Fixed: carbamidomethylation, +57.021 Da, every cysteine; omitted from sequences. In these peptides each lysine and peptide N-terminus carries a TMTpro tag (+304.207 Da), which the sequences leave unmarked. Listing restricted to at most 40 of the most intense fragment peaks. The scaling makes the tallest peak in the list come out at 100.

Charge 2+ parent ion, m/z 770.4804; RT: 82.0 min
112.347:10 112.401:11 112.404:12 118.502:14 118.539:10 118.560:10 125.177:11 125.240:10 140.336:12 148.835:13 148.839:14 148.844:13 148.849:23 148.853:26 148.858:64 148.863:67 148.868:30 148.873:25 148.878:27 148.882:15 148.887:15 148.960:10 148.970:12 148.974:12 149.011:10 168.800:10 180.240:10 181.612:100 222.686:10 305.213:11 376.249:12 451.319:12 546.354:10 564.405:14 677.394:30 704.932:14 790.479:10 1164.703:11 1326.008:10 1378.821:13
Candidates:
1. AVAMLWKL [high, 90%]
Elemental formula: C61[13C]14H124N12[15N]4O15S | Calculated monoisotopic mass: 1538.9504 Da | Precursor error: -2.7 ppm | Matched intensity: 15% | Bond coverage: 6 of 7 | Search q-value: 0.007 | Order taken from the database: V2-A3
Explained peaks: [(564.405, "y2"), (1164.703, "y7"), (376.249, "b1"), (546.354, "b3"), (677.394, "b4"), (790.479, "b5"), (704.932, "b7^2"), (305.213, "intact tag")]

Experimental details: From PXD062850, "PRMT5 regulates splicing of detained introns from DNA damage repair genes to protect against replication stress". This one is from Homo sapiens. Conditions of this sample: material: Merkel cell carcinoma cells. Proteins were digested with trypsin. Tandem mass spectra were obtained on Orbitrap Eclipse by means of HCD fragmentation.